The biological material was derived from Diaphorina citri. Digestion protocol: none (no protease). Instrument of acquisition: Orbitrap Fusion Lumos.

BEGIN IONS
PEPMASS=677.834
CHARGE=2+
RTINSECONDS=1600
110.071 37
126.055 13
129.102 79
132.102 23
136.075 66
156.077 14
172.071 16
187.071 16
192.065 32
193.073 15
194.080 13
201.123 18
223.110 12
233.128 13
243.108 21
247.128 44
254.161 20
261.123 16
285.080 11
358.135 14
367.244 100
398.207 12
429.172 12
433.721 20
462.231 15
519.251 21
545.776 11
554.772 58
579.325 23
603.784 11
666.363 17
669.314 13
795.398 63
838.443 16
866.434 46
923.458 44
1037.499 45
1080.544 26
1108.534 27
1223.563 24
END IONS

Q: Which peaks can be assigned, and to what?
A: 367.244 b3+, 795.398 b7+, 554.772 b11++, 866.434 b8+, 1037.499 b10+, 247.128 y2+, 923.458 b9+, 1108.534 b11+, 1080.544 a11+, 1223.563 b12+, 132.102 y1+, 579.325 b5+, 243.108 internal AGN, 519.251 b10++, 433.721 b8++, 254.161 b2+, 187.071 internal AD, 838.443 a8+, 172.071 internal GN, 462.231 b9++, 358.135 internal GNAD, 669.314 p-NH3++, 398.207 b7++

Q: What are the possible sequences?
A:
1. RPIPDSEAGNADL: secure, 99%

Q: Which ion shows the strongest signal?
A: What appears at m/z 367.244 is b3+, namely the first 3 residues (RPI), charge 1+.